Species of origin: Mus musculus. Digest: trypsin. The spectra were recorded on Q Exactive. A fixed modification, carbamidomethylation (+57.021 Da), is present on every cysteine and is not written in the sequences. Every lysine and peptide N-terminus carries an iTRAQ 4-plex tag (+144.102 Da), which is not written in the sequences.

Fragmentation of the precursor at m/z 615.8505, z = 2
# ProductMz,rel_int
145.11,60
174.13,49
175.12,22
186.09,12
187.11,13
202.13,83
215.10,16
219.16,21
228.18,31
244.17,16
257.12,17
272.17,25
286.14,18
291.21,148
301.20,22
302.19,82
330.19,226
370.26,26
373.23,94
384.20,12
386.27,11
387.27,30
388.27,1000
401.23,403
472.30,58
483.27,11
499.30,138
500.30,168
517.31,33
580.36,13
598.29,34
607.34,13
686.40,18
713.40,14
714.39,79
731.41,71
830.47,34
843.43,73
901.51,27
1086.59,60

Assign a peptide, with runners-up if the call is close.
* GQAVDVEPK | 99%

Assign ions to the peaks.
- whole tag, 145.11
- a1, 174.13
- int(VD-28), 187.11
- b1, 202.13
- int(VD), 215.10
- int(AVD), 286.14
- y1, 291.21
- a2, 302.19
- b2, 330.19
- y2-18, 370.26
- a3, 373.23
- b3-17, 384.20
- y2, 388.27
- b3, 401.23
- a4, 472.30
- b4-17, 483.27
- y3-18, 499.30
- b4, 500.30
- y3, 517.31
- b5-17, 598.29
- prec-17^2, 607.34
- a6, 686.40
- y5-18, 713.40
- b6, 714.39
- y5, 731.41
- y6, 830.47
- b7, 843.43
- y7, 901.51

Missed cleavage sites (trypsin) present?
None.

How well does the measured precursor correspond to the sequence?
Error in ppm: +0.4 (calculated m/z 615.8502).

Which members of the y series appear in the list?
y1, y2, y3, y5, y6 and y7.